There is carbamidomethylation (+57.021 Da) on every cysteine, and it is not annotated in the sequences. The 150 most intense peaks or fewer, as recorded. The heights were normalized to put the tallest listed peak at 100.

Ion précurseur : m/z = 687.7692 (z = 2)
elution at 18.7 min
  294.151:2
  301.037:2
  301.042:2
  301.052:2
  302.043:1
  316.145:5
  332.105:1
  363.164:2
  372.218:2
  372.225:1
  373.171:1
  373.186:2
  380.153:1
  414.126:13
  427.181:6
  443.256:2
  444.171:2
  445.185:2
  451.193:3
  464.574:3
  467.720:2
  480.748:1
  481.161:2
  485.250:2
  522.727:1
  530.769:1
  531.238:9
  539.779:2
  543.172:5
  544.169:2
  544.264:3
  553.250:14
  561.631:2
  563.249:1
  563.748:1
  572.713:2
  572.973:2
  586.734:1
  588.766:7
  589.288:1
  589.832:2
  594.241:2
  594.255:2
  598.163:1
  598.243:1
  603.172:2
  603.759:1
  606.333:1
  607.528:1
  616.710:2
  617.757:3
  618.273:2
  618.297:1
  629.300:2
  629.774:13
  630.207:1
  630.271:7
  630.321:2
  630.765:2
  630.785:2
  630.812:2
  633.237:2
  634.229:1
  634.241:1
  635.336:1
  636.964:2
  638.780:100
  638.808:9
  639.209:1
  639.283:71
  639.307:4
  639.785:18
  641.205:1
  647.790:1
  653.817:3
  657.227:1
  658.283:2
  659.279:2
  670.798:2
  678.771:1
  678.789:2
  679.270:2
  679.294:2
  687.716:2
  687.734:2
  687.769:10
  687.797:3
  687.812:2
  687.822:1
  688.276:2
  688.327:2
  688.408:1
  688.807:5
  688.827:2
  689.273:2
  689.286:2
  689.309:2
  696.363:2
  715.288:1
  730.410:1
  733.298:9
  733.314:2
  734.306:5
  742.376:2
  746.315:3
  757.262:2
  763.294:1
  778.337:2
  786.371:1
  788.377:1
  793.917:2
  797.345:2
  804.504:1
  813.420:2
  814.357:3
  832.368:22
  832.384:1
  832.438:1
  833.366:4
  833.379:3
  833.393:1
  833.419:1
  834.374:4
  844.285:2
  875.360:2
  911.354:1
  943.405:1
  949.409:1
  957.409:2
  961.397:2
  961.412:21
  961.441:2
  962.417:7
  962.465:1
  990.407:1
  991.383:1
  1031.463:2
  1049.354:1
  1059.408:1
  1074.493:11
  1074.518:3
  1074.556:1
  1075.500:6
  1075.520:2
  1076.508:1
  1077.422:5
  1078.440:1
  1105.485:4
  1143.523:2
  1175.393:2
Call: AKSEDSDVELS(+79.97)D, 99%
Elemental formula: C51H84N13O29P
Monoisotopic mass: 1373.5236 Da
Precursor error: +0.2 ppm
Intensity explained: 58%
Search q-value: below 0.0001
Protein match: Zinc finger MYM-type protein 4 (ZMYM4, Q5VZL5)
Species: Homo sapiens
Matched peaks:
  301.042 y2+
  414.126 y3+
  543.172 y4+
  757.262 y6+
  844.285 y7+
  1175.393 y10+
  531.238 b5+
  618.273 b6+
  733.298 b7+
  832.368 b8+
  961.412 b9+
  1074.493 b10+
  316.145 y3-H3PO4+
  445.185 y4-H3PO4+
  544.264 y5-H3PO4+
  746.315 y7-H3PO4+
  1077.422 y10-H3PO4+
  715.288 b7-H2O+
  814.357 b8-H2O+
  943.405 b9-H2O+
  1143.523 b11-H3PO4+
  638.780 precursor-H3PO4++
  678.771 precursor-H2O++
  687.769 precursor++
  332.105 int. SED
  639.283 precursor-H3PO4++ 13C
  639.785 precursor-H3PO4++ 13C2
  679.270 precursor-H2O++ 13C
  734.306 b7+ 13C
  833.366 b8+ 13C
  962.417 b9+ 13C
  1075.500 b10+ 13C
  1076.508 b10+ 13C2

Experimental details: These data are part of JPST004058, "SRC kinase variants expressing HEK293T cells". The material is from Homo sapiens. Recorded for this sample: strain: HEK293T; material: cell lysate; extract: TiO2 phosphopeptide enrichment; genotype: GFP only (control). Cleavage enzyme: trypsin.